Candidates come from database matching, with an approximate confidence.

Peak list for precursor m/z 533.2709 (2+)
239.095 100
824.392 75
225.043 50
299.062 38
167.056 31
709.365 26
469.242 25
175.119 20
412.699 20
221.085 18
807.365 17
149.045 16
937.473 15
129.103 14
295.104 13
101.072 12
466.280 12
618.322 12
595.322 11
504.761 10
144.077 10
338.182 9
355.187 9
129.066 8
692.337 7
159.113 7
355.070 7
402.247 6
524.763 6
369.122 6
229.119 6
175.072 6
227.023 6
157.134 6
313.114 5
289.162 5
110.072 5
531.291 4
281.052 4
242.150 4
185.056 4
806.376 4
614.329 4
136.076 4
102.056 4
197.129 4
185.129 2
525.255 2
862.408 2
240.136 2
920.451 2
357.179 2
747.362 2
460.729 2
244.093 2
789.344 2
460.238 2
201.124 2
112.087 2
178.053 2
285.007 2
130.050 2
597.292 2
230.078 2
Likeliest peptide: GAIDNEKYR
Match probability: 0.99
Mass error: +2.0 ppm | Share of listed intensity explained: 46% | Bond coverage: 8 of 8 | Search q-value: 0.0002 | Taxon: Plasmodium falciparum | Measured neutral mass: 1064.527 Da
Peaks accounted for: 175.119 (y1) | 338.182 (y2) | 466.280 (y3) | 595.322 (y4) | 709.365 (y5) | 355.187 (y5^2) | 824.392 (y6) | 412.699 (y6^2) | 937.473 (y7) | 469.242 (y7^2) | 504.761 (y8^2) | 129.066 (b2) | 242.150 (b3) | 357.179 (b4) | 289.162 (y4-18^2) | 692.337 (y5-17) | 806.376 (y6-18) | 807.365 (y6-17) | 920.451 (y7-17) | 460.238 (y7-18^2) | 460.729 (y7-17^2) | 101.072 (a2) | 524.763 (prec-17^2) | 157.134 (int(AI-28)) | 185.129 (int(AI)) | 201.124 (int(ID-28)) | 229.119 (int(ID)) | 230.078 (int(DN)) | 244.093 (int(NE)) | 102.056 (Imm-E) | 112.087 (Imm-R-17) | 136.076 (Imm-Y)

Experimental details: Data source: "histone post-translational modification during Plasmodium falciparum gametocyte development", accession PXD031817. Organism of origin: Plasmodium falciparum 3D7. Sample details: strain: 3D7; material: gametocytes; extract: acid-extracted histones, in-gel digest. The protease used was trypsin. Tandem mass spectra were obtained on Q Exactive Plus.